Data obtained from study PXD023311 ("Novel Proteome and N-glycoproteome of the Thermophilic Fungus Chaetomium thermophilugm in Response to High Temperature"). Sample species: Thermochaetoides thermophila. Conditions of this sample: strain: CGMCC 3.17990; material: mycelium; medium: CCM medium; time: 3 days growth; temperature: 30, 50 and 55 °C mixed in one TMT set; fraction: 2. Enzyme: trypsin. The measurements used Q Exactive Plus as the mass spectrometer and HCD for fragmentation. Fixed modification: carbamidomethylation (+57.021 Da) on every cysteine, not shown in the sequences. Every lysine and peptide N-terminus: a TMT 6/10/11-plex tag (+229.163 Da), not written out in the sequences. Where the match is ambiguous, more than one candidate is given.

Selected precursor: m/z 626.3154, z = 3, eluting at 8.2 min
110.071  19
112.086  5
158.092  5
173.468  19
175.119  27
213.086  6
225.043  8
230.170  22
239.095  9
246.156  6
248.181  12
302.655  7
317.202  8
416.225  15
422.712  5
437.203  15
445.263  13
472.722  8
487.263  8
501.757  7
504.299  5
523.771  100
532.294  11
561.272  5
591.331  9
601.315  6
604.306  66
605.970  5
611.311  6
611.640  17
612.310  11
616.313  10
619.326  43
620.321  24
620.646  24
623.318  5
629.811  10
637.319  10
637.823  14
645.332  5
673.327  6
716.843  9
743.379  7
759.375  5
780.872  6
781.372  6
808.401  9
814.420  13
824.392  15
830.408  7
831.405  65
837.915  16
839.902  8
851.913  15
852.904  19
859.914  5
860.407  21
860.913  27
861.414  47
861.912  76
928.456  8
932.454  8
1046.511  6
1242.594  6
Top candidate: SQSSPDTNARPSTGSR
Probability: 0.99
Modified residues: only the fixed ones; Formula: C71[13C]4H126N25[15N]O30; Monoisotopic mass: 1875.9238 Da; Precursor mass error: +0.3 ppm; Share of listed intensity explained: 55%; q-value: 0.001; Protein: LPXTG-motif cell wall anchor domain protein (CTHT_0025480, G0S5Z6); Protein positions: 317-332; Organism: Chaetomium thermophilum; Order taken from the database: P5-D6, A9-R10, P11-G14
Ions assigned: 175.119 y1, 604.306 y6, 302.655 y6^2, 416.225 y8^2, 523.771 y10^2, 629.811 y12^2, 673.327 y13^2, 716.843 y14^2, 780.872 y15^2, 317.202 b1, 445.263 b2, 532.294 b3, 619.326 b4, 831.405 b6, 932.454 b7, 637.319 b10^2, 808.401 b14^2, 851.913 b15^2, 158.092 y1-NH3, 743.379 y7-NH3, 814.420 y8-NH3, 928.456 y9-NH3, 601.315 b4-H2O, 504.299 a3, 591.331 a4, 620.646 precursor-NH3^3, 213.086 int PD, 112.086 imm(R-NH3), 230.170 whole tag, 637.823 b10^2 M+1, 781.372 y15^2 M+1